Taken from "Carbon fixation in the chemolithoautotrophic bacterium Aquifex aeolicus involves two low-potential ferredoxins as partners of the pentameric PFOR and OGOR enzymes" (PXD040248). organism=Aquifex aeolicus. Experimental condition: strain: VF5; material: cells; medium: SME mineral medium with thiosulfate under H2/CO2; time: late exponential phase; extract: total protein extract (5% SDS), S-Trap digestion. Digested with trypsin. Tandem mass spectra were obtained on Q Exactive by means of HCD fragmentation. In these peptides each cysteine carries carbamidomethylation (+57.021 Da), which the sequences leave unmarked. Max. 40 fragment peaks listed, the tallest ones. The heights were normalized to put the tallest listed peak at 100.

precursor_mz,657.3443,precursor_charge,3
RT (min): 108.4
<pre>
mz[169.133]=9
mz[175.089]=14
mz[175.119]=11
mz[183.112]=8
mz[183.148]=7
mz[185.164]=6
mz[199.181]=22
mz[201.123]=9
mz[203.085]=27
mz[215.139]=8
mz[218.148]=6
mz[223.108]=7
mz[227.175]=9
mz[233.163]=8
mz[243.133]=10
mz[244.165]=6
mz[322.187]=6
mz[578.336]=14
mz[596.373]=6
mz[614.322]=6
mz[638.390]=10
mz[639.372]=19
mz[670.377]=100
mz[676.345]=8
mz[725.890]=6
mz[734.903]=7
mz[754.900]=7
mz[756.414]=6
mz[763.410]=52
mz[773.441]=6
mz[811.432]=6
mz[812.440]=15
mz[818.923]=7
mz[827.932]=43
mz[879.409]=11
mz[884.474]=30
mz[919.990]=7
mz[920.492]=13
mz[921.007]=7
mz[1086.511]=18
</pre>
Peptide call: MAIEGEPSPSVVPFTRPR
Match probability: 0.99
Alternatives: none
Modifications: none; Chemical formula: C87H140N24O26S; Share of listed intensity explained: 64%; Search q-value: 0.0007; Protein's organism: Aquifex aeolicus; Observed mass: 1969.011 Da
Annotation: a2+ = 175.089; y1+ = 175.119; b2+ = 203.085; internal IE-CO = 215.139; internal IE = 243.133; y10++ = 578.336; y12++ = 670.377; y13-H2O++ = 725.890; y13++ = 734.903; y14-NH3++ = 754.900; y6-NH3+ = 756.414; y14++ = 763.410; y6+ = 773.441; y15-H2O++ = 818.923; y15++ = 827.932; y16++ = 884.474; y17++ = 919.990; y17++ isotope = 920.492